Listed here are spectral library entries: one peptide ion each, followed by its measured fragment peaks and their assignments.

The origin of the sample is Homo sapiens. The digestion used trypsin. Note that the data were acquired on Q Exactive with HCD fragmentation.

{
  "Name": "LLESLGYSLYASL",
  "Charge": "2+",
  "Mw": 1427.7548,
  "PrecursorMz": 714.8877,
  "MZ": [110.071,119.048,120.080,131.081,132.101,136.075,159.075,159.090,166.060,173.127,199.071,199.179,201.122,207.111,215.137,219.132,227.174,229.117,235.106,243.132,249.158,254.148,257.138,258.143,268.106,272.159,277.152,285.133,290.113,290.169,295.236,296.195,304.127,308.123,312.153,319.163,322.138,330.162,334.174,346.174,348.189,356.216,358.171,364.185,369.174,375.199,376.183,393.210,397.243,403.195,409.279,417.210,421.205,423.220,425.237,435.221,443.248,453.230,455.189,474.230,479.766,490.221,494.256,499.252,504.241,516.279,522.253,528.335,532.238,534.288,538.323,548.302,556.342,569.284,585.291,595.338,603.310,607.345,608.780,613.355,625.360,629.363,635.339,637.285,645.318,663.331,682.372,720.427,732.350,750.367,758.409,766.369,776.414,795.461,827.430,845.434,863.447,940.506,958.523,976.529],
  "rel_int": [5,3,11,8,49,100,23,2,3,26,3,44,24,7,2,100,31,2,12,8,4,3,3,3,4,7,5,10,3,9,2,7,5,4,9,3,7,7,4,6,4,7,3,12,4,3,3,4,2,11,5,5,6,3,11,11,8,4,2,3,3,3,2,3,4,5,4,3,3,3,5,2,4,3,4,3,5,3,4,3,2,3,4,2,2,3,4,3,4,3,3,3,4,6,2,12,7,3,8,4],
  "ion": ["","","","internal-AS-CO","y1","imm. Y","internal-AS","","","","","a2","y2-H2O","internal-YA-CO","internal-LE-CO","y2","b2","","internal-YA","internal-LE","internal-LY-CO","","","internal-SLG","","y3-H2O","internal-LY","","internal-GYS-H2O","y3","","","internal-YAS-H2O","internal-GYS","internal-LES-H2O","","internal-YAS","internal-LES","internal-LGY","internal-YSL-H2O","internal-LYA","b3","","internal-YSL","","","","","","","","","internal-SLGY","","b4-H2O","y4-H2O","b4","y4","","","","","","","","","","","","","b5-H2O","y5-H2O","","","","b6-H2O","","","","b6","","","y6-H2O","","","","","","","","b7-H2O","","b7","","","b8-H2O","b8","","b9-H2O","b9"]
}
Estimated confidence: high

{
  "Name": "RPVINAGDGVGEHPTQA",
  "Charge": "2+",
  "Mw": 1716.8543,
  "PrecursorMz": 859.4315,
  "MZ": [157.107,178.051,199.105,200.101,201.084,212.100,218.112,230.111,235.116,240.094,242.149,257.124,286.175,309.153,315.201,319.158,324.127,325.185,327.162,329.144,340.158,343.194,357.208,358.169,370.204,373.204,397.206,398.200,399.187,414.230,416.211,436.215,438.266,441.241,453.241,454.228,467.256,471.252,476.270,485.266,524.276,525.262,535.256,538.331,542.288,553.266,556.338,566.325,580.345,584.331,595.312,600.293,613.327,618.296,629.326,637.359,637.827,638.332,651.826,655.371,700.345,708.410,709.376,726.403,727.871,728.863,729.367,730.455,736.882,739.330,741.868,750.875,759.387,801.403,805.896,806.400,814.898,815.408,823.436,829.898,830.887,841.405,841.915,842.402,850.420,850.922,895.417,951.536,958.502,979.519,1036.537,1137.586,1148.552,1165.588,1244.202,1258.645,1274.649,1284.630,1285.609,1302.646],
  "rel_int": [7,16,9,14,12,11,36,18,14,4,33,17,7,16,4,10,5,16,11,4,8,9,6,5,21,7,9,12,7,6,83,10,6,4,33,9,7,23,4,4,8,12,12,5,10,14,9,28,7,10,5,5,6,5,4,10,12,13,41,10,11,6,5,5,5,6,7,8,5,7,24,17,8,10,19,24,13,22,49,6,4,5,8,11,29,43,12,6,5,8,6,10,5,70,5,8,25,7,9,100],
  "ion": ["","","internal-PT","y2-H2O","y2-NH3","internal-TQ-H2O","y2","internal-TQ","internal-HP","","","","","internal-PTQ-H2O","","y3","internal-GEH","","internal-PTQ","internal-GDGV","","","","","","","","y4-H2O","y4-NH3","","y4","","","","","","","","","","","","y5-H2O","","","y5","","","b5","","","","","","","","","","b13++","","b14++","b7","","","","","","","","y7","b15-H2O++","b15++","","","b16-H2O++","b8-NH3","b16++","","b8","","","","","","precursor-H2O++","precursor-NH3++","y9","","","b10","b11","a12","b12-NH3","b12","","","a13","b13-H2O","b13-NH3","b13"]
}
Estimated confidence: high

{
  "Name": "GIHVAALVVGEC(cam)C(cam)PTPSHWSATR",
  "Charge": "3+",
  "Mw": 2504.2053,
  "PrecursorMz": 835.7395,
  "MZ": [175.118,178.064,185.127,185.163,187.070,199.107,209.138,211.142,237.133,242.148,244.091,256.091,256.164,276.164,280.175,284.194,286.138,290.159,308.169,321.067,327.237,341.216,347.101,347.202,355.231,359.136,364.127,379.197,379.244,383.263,407.238,416.119,434.233,446.170,450.288,454.298,463.195,471.230,478.274,492.291,507.132,521.318,526.748,549.311,561.275,570.279,591.359,599.223,620.309,634.398,641.292,641.789,648.368,650.294,662.394,690.427,705.236,721.799,730.305,757.373,761.461,769.391,779.037,810.454,823.340,826.396,826.908,844.398,860.529,864.379,872.874,917.558,922.405,922.908,924.430,941.452,957.517,958.527,978.951,1014.474,1042.501,1046.590,1049.987,1070.608,1071.611,1099.521,1121.546,1139.552,1168.550,1207.635,1208.653,1295.696,1299.585,1366.645,1367.657,1459.617,1588.657,1628.652,1645.675,1744.745],
  "rel_int": [12,9,4,4,6,3,13,3,16,6,6,3,18,5,3,6,6,36,100,5,7,3,7,6,17,3,3,8,9,4,31,4,22,3,5,6,3,14,23,4,4,5,4,27,4,7,6,3,22,6,3,4,4,7,29,6,3,3,6,11,31,3,5,3,19,4,7,6,18,3,17,6,9,12,4,67,7,8,8,7,11,7,16,4,7,8,5,80,3,4,4,3,17,3,3,13,5,3,23,13],
  "ion": ["y1","","internal-AL","","internal-GE","internal-PT","internal-HV-CO","","internal-HV","internal-VAA","","","internal-AAL","y2","a3","internal-ALV","internal-VGE","b3-H2O","b3","internal-C(cam)C(cam)","","","internal-GEC(cam)","y3","internal-VAAL","internal-C(cam)PT","","","a4","internal-ALVV","b4","","y4","internal-VGEC(cam)","","","","y8++","b5","","internal-GEC(cam)C(cam)","a6","","b6","y10-H2O++","y10++","","","y5","a7","y11-H2O++","y11-H2O++ isotope","","y11++","b7","","","y12-NH3++","y12++","y6","b8","","y21+++","","y14++","y7-H2O","","y7","b9","","y15++","b10","y16++","y16++ isotope","y8-NH3","y8","","","y17++","y18++","y9","b11","y19++","","","y20++","y10-H2O","y10","","","","","y11","b13","b13 isotope","y12","y13","y14-NH3","y14","y15"]
}
Estimated confidence: high